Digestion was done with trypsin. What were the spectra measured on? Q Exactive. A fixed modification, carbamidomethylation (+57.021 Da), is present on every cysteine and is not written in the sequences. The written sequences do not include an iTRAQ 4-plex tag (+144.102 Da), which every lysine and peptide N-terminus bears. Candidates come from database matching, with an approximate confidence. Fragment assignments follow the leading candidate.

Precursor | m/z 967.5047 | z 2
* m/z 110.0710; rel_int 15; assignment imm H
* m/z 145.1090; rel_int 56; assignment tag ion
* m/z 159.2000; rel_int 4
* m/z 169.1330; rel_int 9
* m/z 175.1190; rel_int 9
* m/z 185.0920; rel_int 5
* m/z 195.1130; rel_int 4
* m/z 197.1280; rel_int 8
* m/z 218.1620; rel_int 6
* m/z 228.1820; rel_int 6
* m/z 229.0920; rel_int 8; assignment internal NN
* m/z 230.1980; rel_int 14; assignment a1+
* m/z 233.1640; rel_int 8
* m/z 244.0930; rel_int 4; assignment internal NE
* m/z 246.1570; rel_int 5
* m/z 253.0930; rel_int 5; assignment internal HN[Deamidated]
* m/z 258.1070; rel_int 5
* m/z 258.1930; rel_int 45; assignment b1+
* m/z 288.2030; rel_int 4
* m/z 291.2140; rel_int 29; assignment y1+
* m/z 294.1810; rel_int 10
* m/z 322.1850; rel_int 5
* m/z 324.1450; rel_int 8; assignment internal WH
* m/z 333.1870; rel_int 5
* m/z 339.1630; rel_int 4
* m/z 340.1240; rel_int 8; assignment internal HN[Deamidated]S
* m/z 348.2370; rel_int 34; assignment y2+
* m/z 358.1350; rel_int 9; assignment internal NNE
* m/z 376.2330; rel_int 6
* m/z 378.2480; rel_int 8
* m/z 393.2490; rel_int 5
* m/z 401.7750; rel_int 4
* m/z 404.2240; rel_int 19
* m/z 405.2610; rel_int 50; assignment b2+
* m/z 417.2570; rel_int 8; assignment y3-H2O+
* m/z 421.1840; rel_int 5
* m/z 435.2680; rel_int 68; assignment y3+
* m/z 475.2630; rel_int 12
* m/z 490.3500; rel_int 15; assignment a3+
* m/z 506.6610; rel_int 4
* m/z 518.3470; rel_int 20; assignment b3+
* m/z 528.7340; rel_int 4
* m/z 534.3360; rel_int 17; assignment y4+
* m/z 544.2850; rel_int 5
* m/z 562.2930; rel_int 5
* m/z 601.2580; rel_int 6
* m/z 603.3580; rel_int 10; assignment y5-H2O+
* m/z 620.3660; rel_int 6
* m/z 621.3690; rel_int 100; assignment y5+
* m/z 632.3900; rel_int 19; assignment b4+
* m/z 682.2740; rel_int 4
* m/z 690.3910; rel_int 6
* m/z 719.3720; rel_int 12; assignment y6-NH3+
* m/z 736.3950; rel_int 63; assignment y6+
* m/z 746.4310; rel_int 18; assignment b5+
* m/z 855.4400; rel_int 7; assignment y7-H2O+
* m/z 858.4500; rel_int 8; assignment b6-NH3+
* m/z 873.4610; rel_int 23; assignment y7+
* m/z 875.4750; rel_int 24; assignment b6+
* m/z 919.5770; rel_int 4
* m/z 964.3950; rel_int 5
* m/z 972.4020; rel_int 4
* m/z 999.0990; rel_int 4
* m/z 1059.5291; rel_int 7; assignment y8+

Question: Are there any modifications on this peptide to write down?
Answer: Yes: deamidation on N9.

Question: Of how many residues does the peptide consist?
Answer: Its length is 14 residues.

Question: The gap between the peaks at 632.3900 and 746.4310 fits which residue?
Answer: The spacing comes out at 114.0410. That corresponds to asparagine (N), residue mass 114.0429.

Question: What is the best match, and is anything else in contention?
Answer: IFINNEWHN[Deamidated]SVSGK
Confidence in the match: 99%

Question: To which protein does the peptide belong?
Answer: Aldehyde dehydrogenase 1A1 (Aldh1a1, P24549), residues 23 to 36.